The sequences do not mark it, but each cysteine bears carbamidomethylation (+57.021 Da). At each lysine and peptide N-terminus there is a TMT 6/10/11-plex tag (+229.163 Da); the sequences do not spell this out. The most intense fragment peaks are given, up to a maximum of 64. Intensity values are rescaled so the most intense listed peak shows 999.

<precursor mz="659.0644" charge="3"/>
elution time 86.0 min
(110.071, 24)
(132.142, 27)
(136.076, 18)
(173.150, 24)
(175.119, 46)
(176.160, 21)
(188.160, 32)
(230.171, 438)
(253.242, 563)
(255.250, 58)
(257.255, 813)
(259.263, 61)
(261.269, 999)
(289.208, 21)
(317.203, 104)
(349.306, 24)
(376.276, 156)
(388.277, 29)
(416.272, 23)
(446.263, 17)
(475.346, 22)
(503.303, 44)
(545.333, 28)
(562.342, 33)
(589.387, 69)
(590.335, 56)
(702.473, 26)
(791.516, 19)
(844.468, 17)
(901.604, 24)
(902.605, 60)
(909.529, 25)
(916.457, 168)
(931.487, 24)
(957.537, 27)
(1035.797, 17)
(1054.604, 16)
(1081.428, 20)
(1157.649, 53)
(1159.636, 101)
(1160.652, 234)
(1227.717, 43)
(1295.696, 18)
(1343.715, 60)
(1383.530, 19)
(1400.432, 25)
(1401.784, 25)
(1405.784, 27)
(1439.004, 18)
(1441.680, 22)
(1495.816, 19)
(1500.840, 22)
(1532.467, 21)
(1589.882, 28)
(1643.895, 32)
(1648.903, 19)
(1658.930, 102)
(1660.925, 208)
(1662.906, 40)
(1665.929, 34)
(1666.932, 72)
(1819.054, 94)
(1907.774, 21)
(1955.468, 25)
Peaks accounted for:
intact tag	230.171
a1	289.208
b1	317.203
y1	376.276
a2	388.277
b2	416.272
y2	475.346
b3	503.303
a4	562.342
y3	589.387
b4	590.335
y4	702.473
b7	916.457
b10	1500.840
Potential peptides:
1. SVSSPNDKLNVK (prob. 90%)
Monoisotopic mass: 1974.1718 Da | Intensity explained: 22% | Backbone bonds with an ion: 9 of 11 | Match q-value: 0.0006 | Order not fixed by the main ion series: P5-D7

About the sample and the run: The biological material was derived from Mytilus galloprovincialis. The sample: run type: fraction series; material: gills; mixed conditions: control, solvent control (acetone) and TDCPP 10 µg/L at 7 and 28 days; extract: high pH reversed-phase peptide fraction; fraction: fraction 6. Enzyme used for proteolysis: trypsin. Analysis was carried out on LTQ Orbitrap Elite.